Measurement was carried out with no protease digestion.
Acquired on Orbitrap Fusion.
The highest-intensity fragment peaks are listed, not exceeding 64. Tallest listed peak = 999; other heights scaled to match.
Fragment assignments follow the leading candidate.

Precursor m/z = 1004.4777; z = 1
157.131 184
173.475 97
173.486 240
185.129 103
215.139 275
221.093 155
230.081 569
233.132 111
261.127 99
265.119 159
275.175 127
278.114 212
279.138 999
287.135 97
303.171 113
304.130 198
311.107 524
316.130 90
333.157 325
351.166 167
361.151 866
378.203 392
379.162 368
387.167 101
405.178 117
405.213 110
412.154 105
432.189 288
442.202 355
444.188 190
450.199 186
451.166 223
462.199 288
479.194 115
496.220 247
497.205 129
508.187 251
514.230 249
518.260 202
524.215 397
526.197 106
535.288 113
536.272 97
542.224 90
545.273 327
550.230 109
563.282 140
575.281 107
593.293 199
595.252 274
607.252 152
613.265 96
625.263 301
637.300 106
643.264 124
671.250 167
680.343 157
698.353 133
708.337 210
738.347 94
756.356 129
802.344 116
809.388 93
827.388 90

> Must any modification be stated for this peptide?
Yes, the following: oxidation on M8.

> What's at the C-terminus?
Leucine or isoleucine, L/I.

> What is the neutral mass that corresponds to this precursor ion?
(m/z − 1.00728) × 1 = 1003.470 Da.

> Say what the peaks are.
279.138	y2 +M(+15.99)L
442.202	y3 +Y
185.129	b2 +AI
405.213	b4 +YG
563.282	b6 +GT
215.139	y2-64
261.127	y2-18
378.203	y3-64
536.272	y5-64
593.293	y6-64
756.356	y7-64
802.344	y7-18
545.273	b6-18
708.337	b7-18
809.388	b8-64
157.131	a2
535.288	a6

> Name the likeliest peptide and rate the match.
AIYGGTYM(+15.99)L
Confidence: almost certain
Next best: n/a